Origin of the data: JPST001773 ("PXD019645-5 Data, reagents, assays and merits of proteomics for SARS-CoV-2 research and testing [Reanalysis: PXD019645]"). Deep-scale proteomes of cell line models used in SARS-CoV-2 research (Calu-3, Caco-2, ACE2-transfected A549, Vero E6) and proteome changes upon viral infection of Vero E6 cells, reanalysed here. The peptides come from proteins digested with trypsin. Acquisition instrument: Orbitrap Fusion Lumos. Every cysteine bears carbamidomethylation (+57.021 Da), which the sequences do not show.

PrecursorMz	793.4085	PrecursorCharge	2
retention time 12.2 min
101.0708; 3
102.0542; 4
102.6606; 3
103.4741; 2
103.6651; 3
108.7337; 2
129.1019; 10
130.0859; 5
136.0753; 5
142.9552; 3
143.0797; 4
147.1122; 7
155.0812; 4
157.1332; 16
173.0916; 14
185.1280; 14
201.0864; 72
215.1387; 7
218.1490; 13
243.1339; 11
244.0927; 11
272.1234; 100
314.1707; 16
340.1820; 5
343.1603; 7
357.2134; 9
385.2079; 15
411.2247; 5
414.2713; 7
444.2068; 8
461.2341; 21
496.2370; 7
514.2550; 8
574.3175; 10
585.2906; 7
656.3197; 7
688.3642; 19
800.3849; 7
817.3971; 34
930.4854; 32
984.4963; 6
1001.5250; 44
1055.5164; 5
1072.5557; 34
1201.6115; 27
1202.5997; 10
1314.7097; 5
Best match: AEALEAAIENLNEAK
Est. probability: 99%
Next best: nothing close
Formula: C67H112N18O26 | Cleavages seen: 12 of 14 | Precursor neutral mass: 1584.802 Da | Order not shown by the fragments: A1-E2, N12-E13
Peak identities: y1 at 147.1122 | y2 at 218.1490 | y4 at 461.2341 | y5 at 574.3175 | y6 at 688.3642 | y7 at 817.3971 | y8 at 930.4854 | y9 at 1001.5250 | y10 at 1072.5557 | y11 at 1201.6115 | b2 at 201.0864 | b3 at 272.1234 | b4 at 385.2079 | b5 at 514.2550 | b6 at 585.2906 | b7 at 656.3197 | y1-H2O at 129.1019 | y1-NH3 at 130.0859 | y4-NH3 at 444.2068 | y7-NH3 at 800.3849 | y9-NH3 at 984.4963 | b5-H2O at 496.2370 | a2 at 173.0916 | a4 at 357.2134 | int(AA) at 143.0797 | int(AL-CO) at 157.1332 | int(AL) at 185.1280 | int(LE-CO) at 215.1387 | int(LE) at 243.1339 | int(EN) at 244.0927 | int(EAL) at 314.1707 | immonium E at 102.0542